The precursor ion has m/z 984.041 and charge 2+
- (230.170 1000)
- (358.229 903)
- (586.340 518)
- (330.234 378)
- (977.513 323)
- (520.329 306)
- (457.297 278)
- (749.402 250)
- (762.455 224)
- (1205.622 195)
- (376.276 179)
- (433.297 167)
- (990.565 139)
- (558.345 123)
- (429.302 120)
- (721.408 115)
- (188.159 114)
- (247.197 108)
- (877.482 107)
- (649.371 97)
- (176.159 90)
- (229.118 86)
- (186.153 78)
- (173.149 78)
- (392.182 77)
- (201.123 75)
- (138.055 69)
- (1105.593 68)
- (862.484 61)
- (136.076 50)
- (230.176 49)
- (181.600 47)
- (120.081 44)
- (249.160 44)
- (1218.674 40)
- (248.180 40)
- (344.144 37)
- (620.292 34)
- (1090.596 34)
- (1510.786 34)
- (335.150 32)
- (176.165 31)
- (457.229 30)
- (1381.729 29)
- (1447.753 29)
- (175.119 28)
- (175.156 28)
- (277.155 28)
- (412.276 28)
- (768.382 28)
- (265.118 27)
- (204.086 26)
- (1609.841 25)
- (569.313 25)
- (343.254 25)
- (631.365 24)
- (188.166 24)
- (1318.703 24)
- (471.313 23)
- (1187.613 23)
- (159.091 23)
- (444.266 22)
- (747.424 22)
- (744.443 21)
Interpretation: (+229.16)-QVEYLDLDLESGK(+229.16) [99%]
Mods: a TMT 6/10/11-plex tag on the N-terminus and a TMT 6/10/11-plex tag on K13
Calculated mass: 1966.0665 Da
Share of listed intensity explained: 85%
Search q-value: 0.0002
Measured neutral mass: 1966.067 Da
Fragment ions: 376.276 [y1+]; 433.297 [y2+]; 520.329 [y3+]; 649.371 [y4+]; 762.455 [y5+]; 877.482 [y6+]; 990.565 [y7+]; 1105.593 [y8+]; 1218.674 [y9+]; 1381.729 [y10+]; 1510.786 [y11+]; 1609.841 [y12+]; 358.229 [b1+]; 457.297 [b2+]; 586.340 [b3+]; 749.402 [b4+]; 862.484 [b5+]; 977.513 [b6+]; 1090.596 [b7+]; 1205.622 [b8+]; 1318.703 [b9+]; 1447.753 [b10+]; 631.365 [y4-H2O+]; 744.443 [y5-H2O+]; 569.313 [b3-NH3+]; 1187.613 [b8-H2O+]; 330.234 [a1+]; 429.302 [a2+]; 558.345 [a3+]; 721.408 [a4+]; 201.123 [internal-VE-CO]; 229.118 [internal-VE]; 249.160 [internal-YL-CO]; 277.155 [internal-YL]; 344.144 [internal-DLD]; 392.182 [internal-VEY]; 457.229 [internal-LDLD]; 136.076 [Y immonium]; 230.170 [tag ion]

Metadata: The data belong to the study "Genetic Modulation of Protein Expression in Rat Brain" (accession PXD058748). Organism(s): Rattus norvegicus. Conditions of this sample: material: whole brain. The proteins underwent trypsin digestion. Precursors were fragmented using HCD; instrument: Orbitrap Fusion.